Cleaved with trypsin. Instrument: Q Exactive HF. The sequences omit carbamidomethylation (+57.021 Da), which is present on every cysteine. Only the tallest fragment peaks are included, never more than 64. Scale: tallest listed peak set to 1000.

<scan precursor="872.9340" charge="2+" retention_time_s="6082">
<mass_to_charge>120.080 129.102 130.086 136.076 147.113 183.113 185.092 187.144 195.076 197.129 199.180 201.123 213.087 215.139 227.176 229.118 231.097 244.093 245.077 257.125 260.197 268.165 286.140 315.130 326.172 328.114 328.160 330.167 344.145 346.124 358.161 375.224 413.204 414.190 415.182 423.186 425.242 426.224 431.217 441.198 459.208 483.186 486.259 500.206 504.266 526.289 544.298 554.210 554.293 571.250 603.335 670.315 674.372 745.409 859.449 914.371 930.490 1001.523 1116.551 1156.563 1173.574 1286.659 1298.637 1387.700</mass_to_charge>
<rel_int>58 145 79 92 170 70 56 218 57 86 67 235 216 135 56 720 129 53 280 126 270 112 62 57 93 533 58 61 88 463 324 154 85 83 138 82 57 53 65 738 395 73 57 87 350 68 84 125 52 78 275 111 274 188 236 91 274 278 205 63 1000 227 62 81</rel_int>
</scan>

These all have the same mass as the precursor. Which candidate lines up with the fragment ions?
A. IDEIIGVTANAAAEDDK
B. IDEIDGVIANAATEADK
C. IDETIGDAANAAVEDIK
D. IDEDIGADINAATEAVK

IDETIGDAANAAVEDIK, choice C. Matches among the b and y ions: 4 for A, 4 for B, 17 for C and 4 for D.

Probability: 99%
Marked peaks: 147.113: y(1) +K; 260.197: y(2) +I; 375.224: y(3) +D; 504.266: y(4) +E; 603.335: y(5) +V; 674.372: y(6) +A; 745.409: y(7) +A; 859.449: y(8) +N; 930.490: y(9) +A; 1001.523: y(10) +A; 1116.551: y(11) +D; 1173.574: y(12) +G; 1286.659: y(13) +I; 1387.700: y(14) +T; 229.118: b(2) +ID; 358.161: b(3) +E; 459.208: b(4) +T; 129.102: y(1)-H2O; 130.086: y(1)-NH3; 486.259: y(4)-H2O; 441.198: b(4)-H2O; 201.123: a(2); 330.167: a(3); 431.217: a(4); 187.144: int TI-CO; 197.129: int TI-H2O; 213.087: int ET-H2O; 215.139: int TI; 231.097: int ET; 244.093: int GDA; 245.077: int DE; 257.125: int AAN; 286.140: int IGD; 315.130: int GDAA; 328.114: int DET-H2O; 328.160: int AANA; 344.145: int VED; 346.124: int DET; 415.182: int AVED